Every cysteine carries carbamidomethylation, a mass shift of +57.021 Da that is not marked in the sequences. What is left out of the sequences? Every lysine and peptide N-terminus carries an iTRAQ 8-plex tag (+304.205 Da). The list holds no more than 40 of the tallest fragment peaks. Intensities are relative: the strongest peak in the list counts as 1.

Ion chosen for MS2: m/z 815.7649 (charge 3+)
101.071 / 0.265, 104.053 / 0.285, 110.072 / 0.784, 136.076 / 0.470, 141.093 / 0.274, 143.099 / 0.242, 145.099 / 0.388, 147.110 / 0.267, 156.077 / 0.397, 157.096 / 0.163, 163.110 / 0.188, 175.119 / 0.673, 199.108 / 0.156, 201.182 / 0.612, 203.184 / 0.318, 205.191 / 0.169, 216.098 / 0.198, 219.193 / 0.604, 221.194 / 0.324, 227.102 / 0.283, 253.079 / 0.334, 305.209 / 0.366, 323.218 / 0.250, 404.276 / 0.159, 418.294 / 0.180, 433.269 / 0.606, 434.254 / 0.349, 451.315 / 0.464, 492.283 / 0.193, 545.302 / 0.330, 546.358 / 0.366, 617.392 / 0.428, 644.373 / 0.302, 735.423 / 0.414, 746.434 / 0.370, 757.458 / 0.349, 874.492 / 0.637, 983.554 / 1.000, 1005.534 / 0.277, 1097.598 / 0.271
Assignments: {"101.071": "immonium Q", "104.053": "immonium M", "175.119": "y1", "199.108": "PE-CO internal", "216.098": "QS internal", "227.102": "PE internal", "433.269": "b1", "492.283": "y8^2", "545.302": "y4", "546.358": "b2", "617.392": "b3", "644.373": "y5", "746.434": "b4", "757.458": "y6", "874.492": "b5", "983.554": "y8", "1005.534": "b6", "1097.598": "y9"}
Call: QLAEQMQSQNPELVEQIR
Estimated confidence: confident
Modifications: only the fixed ones; Calculated monoisotopic mass: 2444.2636 Da; Share of listed intensity explained: 48%; Bonds covered: 12 of 17; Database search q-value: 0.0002; Taxon: Penaeus vannamei

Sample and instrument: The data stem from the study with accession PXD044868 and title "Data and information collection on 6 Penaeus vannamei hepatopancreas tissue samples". Derived from Penaeus vannamei. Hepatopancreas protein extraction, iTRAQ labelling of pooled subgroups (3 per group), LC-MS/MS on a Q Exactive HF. Conditions of this sample: material: hepatopancreas; treatment: white spot syndrome virus infection; time: 12 h post infection. Enzymatic digestion was performed using trypsin. Measurements were performed with Q Exactive HF as the instrument.